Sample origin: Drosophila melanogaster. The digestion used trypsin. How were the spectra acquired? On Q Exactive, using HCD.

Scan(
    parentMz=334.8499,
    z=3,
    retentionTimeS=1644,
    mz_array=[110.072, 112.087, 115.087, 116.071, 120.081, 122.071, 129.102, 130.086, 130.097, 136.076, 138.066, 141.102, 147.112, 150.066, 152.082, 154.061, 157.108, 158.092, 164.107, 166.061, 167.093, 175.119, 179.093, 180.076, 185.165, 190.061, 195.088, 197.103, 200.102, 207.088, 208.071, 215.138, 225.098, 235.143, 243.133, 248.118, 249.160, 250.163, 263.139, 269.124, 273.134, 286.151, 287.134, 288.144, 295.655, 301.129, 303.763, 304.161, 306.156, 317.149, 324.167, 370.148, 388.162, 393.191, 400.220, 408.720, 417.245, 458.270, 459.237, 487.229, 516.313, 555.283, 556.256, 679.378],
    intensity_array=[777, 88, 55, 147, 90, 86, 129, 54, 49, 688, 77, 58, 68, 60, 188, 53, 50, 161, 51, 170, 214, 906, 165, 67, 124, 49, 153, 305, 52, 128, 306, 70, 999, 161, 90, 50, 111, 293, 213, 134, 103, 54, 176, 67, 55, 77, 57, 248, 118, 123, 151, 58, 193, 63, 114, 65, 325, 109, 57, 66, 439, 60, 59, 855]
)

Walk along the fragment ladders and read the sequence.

Precursor at m/z 334.8499 and 3+, hence neutral mass 1001.528 Da.

y ions: C-terminus first, starting mass water plus a proton (19.018):
y1 175.119: +156.101 = R
y2 304.161: +129.042 = E
y3 417.245: +113.084 = L/I
y4 516.313: +99.068 = V
y5 679.378: +163.065 = Y
What is left from the last y ion to MH+: 323.16 = a gap that may be H + W (this step gives no order)

Take a proton (1.007) as the start and read the b series from the N-terminus:
b ion 324.167: +323.160 = a stretch that the mass alone does not identify
b ion 487.229: +163.062 = Y

Result: [gap 323.160]YVLER, incomplete where a mass is shown. I and L are not distinguished.

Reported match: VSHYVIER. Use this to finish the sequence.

VSH weighs 323.159, for the gap of 323.160.
Its calculated mass is 1001.529 Da, and the precursor gives 1001.528.

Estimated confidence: firm, 99%
Assignments:
ion	m/z
y1	175.119
y2	304.161
y3	417.245
y4	516.313
y5	679.378
y6^2+	408.720
b3	324.167
b4	487.229
y1-H2O	157.108
y1-NH3	158.092
y2-H2O	286.151
y2-NH3	287.134
y3-NH3	400.220
b3-H2O	306.156
a4	459.237
int(SH-CO)	197.103
int(SH-H2O)	207.088
int(IE-CO)	215.138
int(SH)	225.098
int(YV-CO)	235.143
int(IE)	243.133
int(YV)	263.139
int(HY-CO)	273.134
int(HY)	301.129
int(SHY-H2O)	370.148
int(SHY)	388.162
imm(H)	110.072
imm(R-NH3)	112.087
imm(Y)	136.076